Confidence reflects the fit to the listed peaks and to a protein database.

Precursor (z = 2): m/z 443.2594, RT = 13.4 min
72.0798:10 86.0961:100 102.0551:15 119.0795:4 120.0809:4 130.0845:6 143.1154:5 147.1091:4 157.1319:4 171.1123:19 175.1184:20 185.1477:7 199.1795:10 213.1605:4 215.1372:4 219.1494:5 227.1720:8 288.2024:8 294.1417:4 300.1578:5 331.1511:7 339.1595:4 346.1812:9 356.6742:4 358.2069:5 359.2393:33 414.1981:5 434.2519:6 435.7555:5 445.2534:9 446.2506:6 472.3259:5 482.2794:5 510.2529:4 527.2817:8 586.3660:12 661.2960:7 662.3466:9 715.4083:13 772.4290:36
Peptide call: LGENIAIR (almost certain, 99%)
Chemical formula: C38H68N12O12 | Precursor error: -4.2 ppm | Explained intensity: 68% | Bonds covered: 7 of 7 | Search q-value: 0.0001
Fragment assignments: 86.0961: imm L/I, 772.4290: y7, 359.2393: y3, 175.1184: y1, 171.1123: b2, 102.0551: imm E, 715.4083: y6, 586.3660: y5, 288.2024: y2, 527.2817: b5, 434.2519: precursor-H2O^2+, 143.1154: a2, 358.2069: y6^2+, 300.1578: b3, 472.3259: y4, 414.1981: b4, 510.2529: b5-NH3

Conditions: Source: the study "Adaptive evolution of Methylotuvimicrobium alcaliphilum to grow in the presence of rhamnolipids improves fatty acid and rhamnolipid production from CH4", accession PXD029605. The sample under study is from Methylotuvimicrobium alcaliphilum 20Z. Recorded for this sample: material: cells; medium: Pi medium with methane. Digestion protease: trypsin. The instrument was 6550 iFunnel Q-TOF LC/MS.